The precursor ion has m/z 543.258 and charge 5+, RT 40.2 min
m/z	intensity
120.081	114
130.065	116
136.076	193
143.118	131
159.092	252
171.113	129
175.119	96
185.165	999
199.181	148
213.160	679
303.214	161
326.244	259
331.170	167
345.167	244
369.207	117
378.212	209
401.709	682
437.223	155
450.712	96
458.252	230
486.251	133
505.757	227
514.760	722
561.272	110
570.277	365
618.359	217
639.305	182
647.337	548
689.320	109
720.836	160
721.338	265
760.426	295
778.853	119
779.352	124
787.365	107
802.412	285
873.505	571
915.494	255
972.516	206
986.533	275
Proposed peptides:
  LVQFHFHWGSSDDQGSEHTVDRK (very likely, 90%)
Modifications: none; Bond coverage: 8 of 22; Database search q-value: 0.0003; Organism: Bos taurus; Observed mass: 2711.254 Da; Stretches of unproven order: L1-V2, Q3-D12, S16-E17, T19-D21, R22-K23
Identified fragments: 120.081 -> F immonium, 159.092 -> W immonium, 185.165 -> a2, 213.160 -> b2, 303.214 -> y2, 369.207 -> y6-H2O++, 378.212 -> y6++, 486.251 -> y8++, 505.757 -> y9-H2O++, 514.760 -> y9++, 570.277 -> y10-NH3++, 618.359 -> y5, 721.338 -> b12++, 778.853 -> b13++, 779.352 -> b13++ iso1

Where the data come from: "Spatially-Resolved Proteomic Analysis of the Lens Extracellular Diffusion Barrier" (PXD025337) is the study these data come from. The sample was prepared from Bos taurus. The study characterises proteins that may form the extracellular diffusion barrier in the bovine lens. Three regions of the lens cortex, defined by dye penetration, were isolated by laser capture microdissection. Soluble and insoluble protein fractions from each region were compared by quantitative proteomics. The sample: material: lens cortex (laser capture microdissected). Peptides were generated by digestion with trypsin. Mass spectrometer: Q Exactive Plus. Fragmentation method: HCD.